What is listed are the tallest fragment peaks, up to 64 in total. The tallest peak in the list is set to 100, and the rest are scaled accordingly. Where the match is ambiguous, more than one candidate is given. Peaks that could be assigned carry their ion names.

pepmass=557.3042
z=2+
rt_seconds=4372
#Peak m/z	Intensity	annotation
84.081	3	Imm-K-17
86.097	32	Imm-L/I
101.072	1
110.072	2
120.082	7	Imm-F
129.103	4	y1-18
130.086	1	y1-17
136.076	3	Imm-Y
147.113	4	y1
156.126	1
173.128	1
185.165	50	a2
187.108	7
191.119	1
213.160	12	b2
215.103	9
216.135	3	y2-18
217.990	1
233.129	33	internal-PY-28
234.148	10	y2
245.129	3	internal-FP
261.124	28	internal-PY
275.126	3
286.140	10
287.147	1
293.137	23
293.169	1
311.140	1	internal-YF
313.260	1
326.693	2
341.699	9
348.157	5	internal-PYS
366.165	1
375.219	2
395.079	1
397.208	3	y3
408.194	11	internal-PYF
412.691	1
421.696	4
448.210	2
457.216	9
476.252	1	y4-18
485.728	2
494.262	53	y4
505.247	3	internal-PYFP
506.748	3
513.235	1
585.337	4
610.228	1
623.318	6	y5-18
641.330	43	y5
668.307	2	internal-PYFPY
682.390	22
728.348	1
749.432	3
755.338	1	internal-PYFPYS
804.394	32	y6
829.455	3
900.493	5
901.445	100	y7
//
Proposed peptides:
* VIPYFPYSK - very strong, 99%
Modifications: none
Error: +2.9 ppm
Explained intensity: 76%
Backbone bonds with an ion: 7 of 8
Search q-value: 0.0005

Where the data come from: The biological source of the sample is Homo sapiens. Conditions of this sample: extract: MHC class I immunoprecipitated peptides. The samples were not digested with a protease. What were the spectra measured on? orbitrap.